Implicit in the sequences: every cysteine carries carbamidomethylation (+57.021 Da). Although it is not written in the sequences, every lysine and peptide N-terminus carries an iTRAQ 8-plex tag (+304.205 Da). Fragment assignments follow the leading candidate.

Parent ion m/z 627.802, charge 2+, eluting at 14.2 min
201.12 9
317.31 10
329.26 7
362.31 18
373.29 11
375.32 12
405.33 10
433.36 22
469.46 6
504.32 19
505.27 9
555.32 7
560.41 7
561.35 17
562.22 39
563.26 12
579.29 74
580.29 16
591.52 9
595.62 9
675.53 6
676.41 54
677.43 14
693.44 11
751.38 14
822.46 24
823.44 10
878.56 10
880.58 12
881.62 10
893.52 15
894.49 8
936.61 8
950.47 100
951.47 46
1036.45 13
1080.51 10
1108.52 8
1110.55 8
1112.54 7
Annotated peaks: {"579.29": "y4", "751.38": "y6 +GD", "822.46": "y7 +A", "893.52": "y8 +A", "362.31": "b1 +G", "433.36": "b2 +A", "504.32": "b3 +A", "561.35": "b4 +G", "676.41": "b5 +D", "894.49": "b6 +W[+31.9898]", "1080.51": "b8 +GE", "562.22": "y4-NH3", "405.33": "a2", "563.26": "y4-NH3 isotope", "580.29": "y4 isotope", "677.43": "b5 isotope", "823.44": "y7 isotope"}
Hits:
* GAAGDW[+31.9898]GER [90%]
Chemical formula: C45[13C]7H79N16[15N]O19
Theoretical neutral mass: 1253.5943 Da
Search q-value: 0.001
Protein match: Nucleolar and coiled-body phosphoprotein 1 (Nolc1, P41777)
Position in protein: 654-662
Measured neutral mass: 1253.589 Da
Order taken from the database: G7-E8

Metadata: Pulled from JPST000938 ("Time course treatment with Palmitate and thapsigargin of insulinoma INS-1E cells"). The sample material stems from Rattus rattus. The sample: material: INS-1E insulinoma cells; strain: INS-1E. Proteins were subjected to digestion with trypsin. Peptides were fragmented with CID and the spectra were recorded on LTQ Orbitrap Velos. Fragment masses are of low resolution, good to about 0.5 m/z.